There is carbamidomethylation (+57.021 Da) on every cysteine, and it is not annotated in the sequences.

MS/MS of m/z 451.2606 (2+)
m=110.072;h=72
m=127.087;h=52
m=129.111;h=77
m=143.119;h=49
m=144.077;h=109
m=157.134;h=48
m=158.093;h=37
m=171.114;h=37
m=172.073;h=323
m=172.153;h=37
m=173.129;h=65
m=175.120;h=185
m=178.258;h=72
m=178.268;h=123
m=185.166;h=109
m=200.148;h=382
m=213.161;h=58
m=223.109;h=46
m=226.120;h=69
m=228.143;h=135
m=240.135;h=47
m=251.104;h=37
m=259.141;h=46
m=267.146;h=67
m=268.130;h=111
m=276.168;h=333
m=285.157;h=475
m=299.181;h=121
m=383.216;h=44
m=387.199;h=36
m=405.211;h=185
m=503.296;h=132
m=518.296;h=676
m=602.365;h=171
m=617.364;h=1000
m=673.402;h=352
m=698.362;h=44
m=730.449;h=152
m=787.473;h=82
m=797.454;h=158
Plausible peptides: {"NGLVIETR": "99%"}
Mods: none | Elemental formula: C38H68N12O13 | Precursor mass error: +4.2 ppm | Explained intensity: 64% | Bond coverage: 7 of 7 | Source protein: Phosphatidylserine decarboxylase proenzyme (psd, Q2KAC2) | Location: 143-150 | Species: Rhizobium etli | Residues the ladder does not order: none
Peak identities: 143.119 is internal GL-28, 144.077 is a2, 158.093 is y1-17, 171.114 is internal GL, 172.073 is b2, 175.120 is y1, 185.166 is internal LV-28, 213.161 is internal LV, 259.141 is y2-17, 267.146 is b3-18, 268.130 is b3-17, 276.168 is y2, 285.157 is b3, 387.199 is y3-18, 405.211 is y3, 518.296 is y4, 617.364 is y5, 730.449 is y6, 787.473 is y7

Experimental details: organism=Rhizobium etli CFN 42. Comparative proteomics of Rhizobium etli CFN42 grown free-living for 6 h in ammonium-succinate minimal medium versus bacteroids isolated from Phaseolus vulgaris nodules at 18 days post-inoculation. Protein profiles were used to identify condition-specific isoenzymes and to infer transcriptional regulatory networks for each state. The sample: strain: CFN42; material: bacteroids from root nodules; setting: symbiosis with Phaseolus vulgaris; time: 18 days post-inoculation. Enzyme used for proteolysis: trypsin. MS/MS on LTQ, fragmentation by HCD.